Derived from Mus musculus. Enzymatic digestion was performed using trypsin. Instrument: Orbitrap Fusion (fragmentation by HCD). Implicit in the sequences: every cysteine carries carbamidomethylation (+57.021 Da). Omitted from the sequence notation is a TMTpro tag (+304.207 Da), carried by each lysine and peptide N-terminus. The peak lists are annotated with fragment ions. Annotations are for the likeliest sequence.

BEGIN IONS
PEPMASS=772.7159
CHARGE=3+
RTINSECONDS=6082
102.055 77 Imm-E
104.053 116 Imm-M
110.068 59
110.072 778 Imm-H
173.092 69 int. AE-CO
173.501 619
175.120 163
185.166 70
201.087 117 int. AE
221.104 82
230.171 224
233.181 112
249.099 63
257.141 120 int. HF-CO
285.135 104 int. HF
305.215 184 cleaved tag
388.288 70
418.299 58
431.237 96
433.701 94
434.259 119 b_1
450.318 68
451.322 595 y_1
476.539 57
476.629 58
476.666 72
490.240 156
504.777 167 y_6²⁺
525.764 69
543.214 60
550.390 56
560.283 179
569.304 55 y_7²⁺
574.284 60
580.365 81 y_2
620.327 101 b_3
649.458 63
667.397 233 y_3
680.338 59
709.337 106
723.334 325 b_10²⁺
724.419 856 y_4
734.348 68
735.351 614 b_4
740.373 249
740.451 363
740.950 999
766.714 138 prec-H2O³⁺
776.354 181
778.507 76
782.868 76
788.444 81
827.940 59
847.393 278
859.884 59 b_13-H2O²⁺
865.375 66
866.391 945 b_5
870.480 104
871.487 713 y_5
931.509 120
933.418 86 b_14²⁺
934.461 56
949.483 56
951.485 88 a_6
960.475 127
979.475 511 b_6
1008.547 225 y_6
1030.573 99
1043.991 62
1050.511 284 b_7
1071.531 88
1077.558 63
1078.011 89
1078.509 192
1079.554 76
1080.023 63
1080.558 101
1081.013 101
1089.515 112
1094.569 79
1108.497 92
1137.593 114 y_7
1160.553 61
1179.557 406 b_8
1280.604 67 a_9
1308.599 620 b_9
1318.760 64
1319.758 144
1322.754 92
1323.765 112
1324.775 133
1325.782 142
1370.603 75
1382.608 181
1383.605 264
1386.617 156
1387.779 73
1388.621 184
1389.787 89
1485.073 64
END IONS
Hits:
1. EGEDMIAEEHFGSEK (almost certain, 99%)
Modifications: only the fixed ones
Molecular formula: C87[13C]14H156N20[15N]4O35S
Calculated monoisotopic mass: 2315.1237 Da
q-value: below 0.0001
Source protein: Spectrin beta chain, non-erythrocytic 1 (Sptbn1, Q62261)
Location: 700-714
Organism: Mus musculus
Measured neutral mass: 2315.126 Da
Stretches of unproven order: G2-E3